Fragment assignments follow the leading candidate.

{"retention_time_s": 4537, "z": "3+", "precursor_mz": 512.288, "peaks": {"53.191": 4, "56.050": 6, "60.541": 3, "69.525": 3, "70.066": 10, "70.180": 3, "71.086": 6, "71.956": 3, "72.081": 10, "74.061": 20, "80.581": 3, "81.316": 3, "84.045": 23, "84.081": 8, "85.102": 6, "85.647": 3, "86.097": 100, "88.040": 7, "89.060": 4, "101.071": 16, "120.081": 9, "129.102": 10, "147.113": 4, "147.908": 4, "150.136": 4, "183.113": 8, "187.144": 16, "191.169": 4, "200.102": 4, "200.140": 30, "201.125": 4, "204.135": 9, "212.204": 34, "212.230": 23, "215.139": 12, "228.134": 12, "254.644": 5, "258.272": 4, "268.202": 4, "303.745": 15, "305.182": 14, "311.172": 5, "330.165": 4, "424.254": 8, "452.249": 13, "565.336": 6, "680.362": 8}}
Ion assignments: 147.113 y1 +K, 74.061 y1++, 204.135 y2 +G, 305.182 y3 +T, 452.249 y4 +F, 565.336 y5 +I, 680.362 y6 +D, 228.134 b2 +NL, 129.102 y1-H2O, 311.172 b3-H2O, 424.254 b4-H2O, 200.140 a2, 187.144 int(LT-CO), 200.102 int(AQ), 215.139 int(LT), 330.165 int(LTD), 84.045 imm Q-NH3, 84.081 imm K-NH3, 86.097 imm L/I, 88.040 imm D, 101.071 imm Q, 120.081 imm F
Candidate: NLTLAQLTDIFTGK (confident)
Matched intensity: 66% | Termini: one end was not made by the enzyme

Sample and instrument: Source species: Fructobacillus tropaeoli. Proteolytic enzyme: trypsin. Fragmentation was carried out by HCD, with Q Exactive HF as the instrument.